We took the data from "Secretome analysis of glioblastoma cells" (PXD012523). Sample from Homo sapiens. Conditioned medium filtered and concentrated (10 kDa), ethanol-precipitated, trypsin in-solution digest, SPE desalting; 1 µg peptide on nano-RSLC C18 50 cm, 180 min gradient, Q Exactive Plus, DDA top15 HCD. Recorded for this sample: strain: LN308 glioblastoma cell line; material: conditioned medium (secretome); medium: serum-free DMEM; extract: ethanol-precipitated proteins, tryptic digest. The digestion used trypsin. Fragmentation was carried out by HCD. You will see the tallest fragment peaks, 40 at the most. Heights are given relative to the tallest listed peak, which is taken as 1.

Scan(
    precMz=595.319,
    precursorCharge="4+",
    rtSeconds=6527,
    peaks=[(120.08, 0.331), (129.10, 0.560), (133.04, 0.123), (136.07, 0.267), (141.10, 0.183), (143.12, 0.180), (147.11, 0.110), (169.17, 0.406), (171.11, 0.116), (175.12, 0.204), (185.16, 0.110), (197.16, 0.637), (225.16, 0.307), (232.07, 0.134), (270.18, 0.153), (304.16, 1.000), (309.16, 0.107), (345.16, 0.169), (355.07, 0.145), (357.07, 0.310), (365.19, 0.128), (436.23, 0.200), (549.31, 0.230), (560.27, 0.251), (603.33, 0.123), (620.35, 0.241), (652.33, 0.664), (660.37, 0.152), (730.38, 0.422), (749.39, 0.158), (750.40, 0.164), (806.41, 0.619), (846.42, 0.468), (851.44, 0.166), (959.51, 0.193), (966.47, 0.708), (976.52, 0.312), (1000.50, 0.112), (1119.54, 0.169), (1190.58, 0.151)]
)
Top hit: VAH[Carbamidomethyl]ALAEGLGVIAC[Carbamidomethyl]IGEKLDER 0.60; else [Carbamidomethyl]-VAHALAEGLGVIAC[Carbamidomethyl]IGEKLDER 0.15; else other 0.25
The fragments leave the site open.
Assigned peaks (first sequence):
304.16	y2+
652.33	y11++
806.41	b8+
846.42	y7+
730.38	y13++
976.52	b10+
560.27	y9++
620.35	b6+
549.31	b5+
175.12	y1+
436.23	b4+
959.51	y8+
143.12	a2+
1119.54	y9+
345.16	int(IAC[Carbamidomethyl])
749.39	b7+
270.18	int(LGV)
660.37	y5+
1190.58	y10+
232.07	int(AC[Carbamidomethyl])
365.19	b3+
133.04	Imm-C(cam)
171.11	b2+